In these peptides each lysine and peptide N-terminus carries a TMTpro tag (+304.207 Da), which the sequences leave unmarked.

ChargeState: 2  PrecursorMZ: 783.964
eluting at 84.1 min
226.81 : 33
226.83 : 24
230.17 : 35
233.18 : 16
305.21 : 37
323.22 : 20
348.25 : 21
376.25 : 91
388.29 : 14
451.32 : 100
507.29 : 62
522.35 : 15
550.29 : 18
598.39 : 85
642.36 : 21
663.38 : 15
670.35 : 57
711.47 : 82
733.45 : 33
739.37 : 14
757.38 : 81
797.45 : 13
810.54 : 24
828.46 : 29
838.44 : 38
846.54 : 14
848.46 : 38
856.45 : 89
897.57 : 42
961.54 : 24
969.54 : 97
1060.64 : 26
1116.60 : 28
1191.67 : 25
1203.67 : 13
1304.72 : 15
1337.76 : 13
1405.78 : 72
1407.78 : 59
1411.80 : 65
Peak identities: 305.21 intact tag | 348.25 a1 | 376.25 b1 | 451.32 y1 | 507.29 b2 | 598.39 y2 | 642.36 a3 | 670.35 b3 | 711.47 y3 | 739.37 b4-H2O | 757.38 b4 | 810.54 y4 | 828.46 a5 | 838.44 b5-H2O | 856.45 b5 | 897.57 y5 | 969.54 b6 | 1060.64 y6 | 1116.60 b7 | 1191.67 y7
Possible peptides: {"AMYSVLFK": "99%"}
Modified residues: only the fixed ones | Molecular formula: C62[13C]14H121N11[15N]4O17S | Calculated monoisotopic mass: 1565.9137 Da | Protein: HD-GYP hydrolase domain containing protein (Bd2325, Q6MKR0) | Location: 321-328 | Measured neutral mass: 1565.913 Da
Further peaks fit a co-eluting peptide: MNIGQILETHLGM[Oxidation]AAK (3+, m/z 784.44): 522.35 y2 | 550.29 b2 | 663.38 b3 | 797.45 y5 | 848.46 b5 | 961.54 b6 | 1203.67 b8 | 1304.72 b9

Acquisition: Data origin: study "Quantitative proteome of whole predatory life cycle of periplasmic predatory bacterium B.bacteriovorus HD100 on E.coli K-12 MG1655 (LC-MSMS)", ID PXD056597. Sample source (organism): Bdellovibrio bacteriovorus HD100. Protein cleavage by trypsin. Acquisition was done on Orbitrap Fusion Lumos.